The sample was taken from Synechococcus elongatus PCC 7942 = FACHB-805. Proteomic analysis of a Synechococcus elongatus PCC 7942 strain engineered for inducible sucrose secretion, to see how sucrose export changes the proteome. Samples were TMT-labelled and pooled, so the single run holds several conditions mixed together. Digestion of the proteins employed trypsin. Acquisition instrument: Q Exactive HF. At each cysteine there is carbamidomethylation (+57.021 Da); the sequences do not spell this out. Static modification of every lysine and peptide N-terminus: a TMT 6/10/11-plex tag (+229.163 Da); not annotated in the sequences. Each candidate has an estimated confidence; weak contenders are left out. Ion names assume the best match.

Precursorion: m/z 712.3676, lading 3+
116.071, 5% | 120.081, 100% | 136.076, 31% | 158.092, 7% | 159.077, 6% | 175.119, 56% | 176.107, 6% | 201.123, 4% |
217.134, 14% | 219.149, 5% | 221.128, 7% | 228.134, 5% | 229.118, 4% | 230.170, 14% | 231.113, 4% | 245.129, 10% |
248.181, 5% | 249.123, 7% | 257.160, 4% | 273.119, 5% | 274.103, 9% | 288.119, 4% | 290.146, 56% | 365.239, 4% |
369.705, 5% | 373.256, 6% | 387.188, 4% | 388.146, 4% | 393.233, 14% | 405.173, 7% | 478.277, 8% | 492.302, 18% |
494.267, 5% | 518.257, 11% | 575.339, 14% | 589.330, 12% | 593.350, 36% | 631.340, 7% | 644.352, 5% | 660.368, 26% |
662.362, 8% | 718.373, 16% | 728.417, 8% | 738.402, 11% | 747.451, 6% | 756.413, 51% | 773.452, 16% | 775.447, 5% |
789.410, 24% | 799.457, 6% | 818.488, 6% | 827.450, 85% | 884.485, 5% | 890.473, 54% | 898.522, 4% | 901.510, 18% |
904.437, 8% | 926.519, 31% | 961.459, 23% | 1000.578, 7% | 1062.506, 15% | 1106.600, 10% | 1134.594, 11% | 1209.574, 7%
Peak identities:
mz,ion
175.119,y1 +R
290.146,y2 +D
405.173,y3 +D
518.257,y4 +L
631.340,y5 +I
718.373,y6 +S
789.410,y7 +A
904.437,y8 +D
961.459,y9 +G
1062.506,y10 +T
1209.574,y11 +F
393.233,b1 +Y
492.302,b2 +V
593.350,b3 +T
756.413,b4 +Y
827.450,b5 +A
926.519,b6 +V
158.092,y1-NH3
273.119,y2-NH3
388.146,y3-NH3
575.339,b3-H2O
738.402,b4-H2O
365.239,a1
728.417,a4
799.457,a5
898.522,a6
159.077,int TG
201.123,int VT
221.128,int FT-CO
229.118,int LD
231.113,int FT-H2O
249.123,int FT
274.103,int TGD
387.188,int DASI
120.081,Imm-F
136.076,Imm-Y
230.170,intact tag
Leading candidate: YVTYAVFTGDASILDDR
P(correct): 99%
Runners-up: n/a
Modified residues: only the fixed ones | Precursor error: +1.1 ppm | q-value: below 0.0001 | Observed mass: 2134.081 Da | Order not fixed by the main ion series: none